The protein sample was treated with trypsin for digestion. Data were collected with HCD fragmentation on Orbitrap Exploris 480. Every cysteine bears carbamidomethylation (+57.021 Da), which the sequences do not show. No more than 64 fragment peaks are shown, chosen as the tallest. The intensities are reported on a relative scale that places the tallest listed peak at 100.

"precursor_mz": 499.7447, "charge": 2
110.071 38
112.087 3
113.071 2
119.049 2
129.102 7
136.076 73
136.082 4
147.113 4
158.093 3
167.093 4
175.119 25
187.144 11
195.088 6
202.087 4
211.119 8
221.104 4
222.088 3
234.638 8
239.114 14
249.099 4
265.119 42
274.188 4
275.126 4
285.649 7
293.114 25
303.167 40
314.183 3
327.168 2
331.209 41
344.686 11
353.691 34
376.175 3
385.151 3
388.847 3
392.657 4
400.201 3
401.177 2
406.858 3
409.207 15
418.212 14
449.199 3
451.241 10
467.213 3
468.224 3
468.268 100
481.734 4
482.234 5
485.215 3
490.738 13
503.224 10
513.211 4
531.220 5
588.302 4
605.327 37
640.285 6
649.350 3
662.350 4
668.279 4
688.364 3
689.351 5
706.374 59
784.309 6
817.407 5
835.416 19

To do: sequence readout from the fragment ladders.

The precursor, m/z 499.7447 with charge state 2+, has neutral mass 997.475 Da.

y ladder from the C-terminus, baseline water + proton = 19.018:
y1 175.119: +156.101 = R
y2 274.188: +99.069 = V
y3 331.209: +57.021 = G
y4 468.268: +137.059 = H
y5 605.327: +137.059 = H
y6 706.374: +101.047 = T
y7 835.416: +129.042 = E
From the final y ion to the whole peptide (MH+): 163.07 = Y

Take a proton (1.007) as the start and read the b series from the N-terminus:
b2 293.114: +292.107 = a gap that fits E + Y (order open)
b4 531.220: +238.106 = a gap that fits H + T (order open)
b5 668.279: +137.059 = H
Gap from the last b ion to MH+ - H2O: 312.19 = tentatively R + R

YETHHGVR is the matched peptide, and its calculated mass is 997.473 Da.

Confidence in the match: firm, 99%
Fragment assignments: y1 175.119; y2 274.188; y3 331.209; y4 468.268; y4(2+) 234.638; y5 605.327; y5(2+) 303.167; y6 706.374; y6(2+) 353.691; y7 835.416; y7(2+) 418.212; b2 293.114; b4 531.220; b5 668.279; y1-17 158.093; y3-17 314.183; y4-17 451.241; y5-17 588.302; y6-18 688.364; y6-17 689.351; y6-18(2+) 344.686; y7-18 817.407; y7-18(2+) 409.207; b4-18 513.211; a2 265.119; a4 503.224; a5 640.285; precursor-18(2+) 490.738; int. HG-28 167.093; int. HG 195.088; int. TH-28 211.119; int. TH-18 221.104; int. TH 239.114; int. HH 275.126; int. THH 376.175; imm(H) 110.071; imm(R-17) 112.087; imm(Y) 136.076